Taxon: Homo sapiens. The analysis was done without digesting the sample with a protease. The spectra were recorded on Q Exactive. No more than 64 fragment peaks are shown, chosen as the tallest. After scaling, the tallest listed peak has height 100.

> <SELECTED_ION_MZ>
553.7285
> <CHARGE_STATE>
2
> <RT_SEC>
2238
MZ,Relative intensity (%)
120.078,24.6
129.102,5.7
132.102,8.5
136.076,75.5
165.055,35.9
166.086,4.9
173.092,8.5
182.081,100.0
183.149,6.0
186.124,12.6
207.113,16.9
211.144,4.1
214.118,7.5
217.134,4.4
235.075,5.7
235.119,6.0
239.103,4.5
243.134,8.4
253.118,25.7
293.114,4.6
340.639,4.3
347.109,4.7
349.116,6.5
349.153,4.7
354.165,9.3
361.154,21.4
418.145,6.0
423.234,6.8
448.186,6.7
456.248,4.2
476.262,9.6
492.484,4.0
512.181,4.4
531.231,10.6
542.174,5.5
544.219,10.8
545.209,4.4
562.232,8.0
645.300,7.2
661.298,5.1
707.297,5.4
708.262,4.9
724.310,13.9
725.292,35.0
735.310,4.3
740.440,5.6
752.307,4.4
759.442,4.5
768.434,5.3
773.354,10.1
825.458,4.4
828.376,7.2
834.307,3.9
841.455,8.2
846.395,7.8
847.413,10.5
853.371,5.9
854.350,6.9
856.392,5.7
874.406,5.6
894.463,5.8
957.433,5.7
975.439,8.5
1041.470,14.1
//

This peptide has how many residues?
9 amino acid residues.

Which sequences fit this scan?
NVM[Oxidation]SNYEAY (very high)

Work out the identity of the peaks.
imm(Y) at 136.076, y1 at 182.081, a2 at 186.124, b2 at 214.118, internal-M[Oxidation]S at 235.075, y2 at 253.118, internal-YE at 293.114, internal-M[Oxidation]SN at 349.116, b3 at 361.154, b4 at 448.186, internal-M[Oxidation]SNY at 512.181, b5-H2O at 544.219, p-NH3^2 at 545.209, b5 at 562.232, b6-CH4SO at 661.298, b6-NH3 at 708.262, b6 at 725.292